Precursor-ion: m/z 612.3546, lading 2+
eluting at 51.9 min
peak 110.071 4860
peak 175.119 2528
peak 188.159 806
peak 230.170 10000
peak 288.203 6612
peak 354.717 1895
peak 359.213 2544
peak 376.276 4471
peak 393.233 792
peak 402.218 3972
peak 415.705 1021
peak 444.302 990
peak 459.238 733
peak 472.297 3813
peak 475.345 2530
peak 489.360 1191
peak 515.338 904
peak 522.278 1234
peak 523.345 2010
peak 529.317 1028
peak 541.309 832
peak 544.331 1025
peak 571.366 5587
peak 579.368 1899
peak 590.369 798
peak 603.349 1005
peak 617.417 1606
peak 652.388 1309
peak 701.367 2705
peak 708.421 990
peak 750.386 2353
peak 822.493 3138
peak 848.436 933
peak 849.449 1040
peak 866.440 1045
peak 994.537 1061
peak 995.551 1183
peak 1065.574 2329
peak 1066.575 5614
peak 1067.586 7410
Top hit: [+229.1629]-GDGLEFK[+229.1629], firm
Mods: a TMT 6/10/11-plex tag on the N-terminus and a TMT 6/10/11-plex tag on K7 | Precursor error: -1.4 ppm | Backbone bonds with an ion: 5 of 6 | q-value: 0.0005 | Observed mass: 1222.695 Da | Residues whose order the peaks leave open: G1-D2
Assignments:
* 230.170 = cleaved tag
* 376.276 = y1+
* 402.218 = b2+
* 459.238 = b3+
* 523.345 = y2+
* 603.349 = p-H2O++
* 652.388 = y3+
* 701.367 = b5+
* 822.493 = y5+
* 848.436 = b6+

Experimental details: Species in the dataset: Homo sapiens and Mus musculus. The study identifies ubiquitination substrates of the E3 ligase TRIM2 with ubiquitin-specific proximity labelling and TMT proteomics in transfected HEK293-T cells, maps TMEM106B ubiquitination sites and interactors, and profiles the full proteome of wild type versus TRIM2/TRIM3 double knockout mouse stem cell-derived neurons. The sample: method: TMT isobaric labelling, high pH reversed-phase fractionation, nanoLC-MS/MS DDA; fraction: fraction 10. Protein digestion was performed with trypsin. Fragmentation mode: HCD.